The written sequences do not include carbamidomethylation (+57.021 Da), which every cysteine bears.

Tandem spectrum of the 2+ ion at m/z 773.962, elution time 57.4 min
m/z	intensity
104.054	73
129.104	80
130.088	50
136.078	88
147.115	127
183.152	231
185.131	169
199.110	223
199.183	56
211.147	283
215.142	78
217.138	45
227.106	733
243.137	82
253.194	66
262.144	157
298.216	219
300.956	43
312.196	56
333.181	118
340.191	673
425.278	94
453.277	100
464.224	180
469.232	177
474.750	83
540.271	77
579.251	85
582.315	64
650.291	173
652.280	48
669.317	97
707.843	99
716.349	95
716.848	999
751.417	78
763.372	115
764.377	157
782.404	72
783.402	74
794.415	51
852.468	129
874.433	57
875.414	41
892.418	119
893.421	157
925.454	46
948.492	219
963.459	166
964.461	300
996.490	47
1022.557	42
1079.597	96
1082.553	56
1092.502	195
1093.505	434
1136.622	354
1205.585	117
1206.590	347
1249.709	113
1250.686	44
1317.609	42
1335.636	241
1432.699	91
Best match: IAIIGGGITGLTAAYR [0.90]
Elemental formula: C70H119N19O20; Calculated mass: 1545.8879 Da; Explained intensity: 12%; Backbone bonds with an ion: 6 of 15; Protein: Coproporphyrinogen III oxidase (hemG, A0AAW8R918); Residues: 8-23
Assigned peaks:
- 751.417: y7
- 852.468: y8
- 1079.597: y11
- 1136.622: y12
- 1249.709: y13
- 185.131: b2
- 298.216: b3
- 136.078: immonium Y
Likely also present: IPEIEAEIADMADK/2 at m/z 772.89, with y1 147.115, b2 211.147, y2 262.144, y3 333.181, b3 340.191, b4 453.277, y4 464.224, y5 579.251, y6 650.291, y7 763.372, b7 782.404, y8 892.418, y9 963.459, y10 1092.502, y11 1205.585

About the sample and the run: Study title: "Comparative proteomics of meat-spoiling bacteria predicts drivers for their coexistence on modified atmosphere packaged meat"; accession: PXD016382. The sample: material: bacterial cells; medium: meat simulation medium; time: exponential growth phase. Digestion: trypsin. Fragmentation by HCD; spectra measured on Q Exactive HF-X.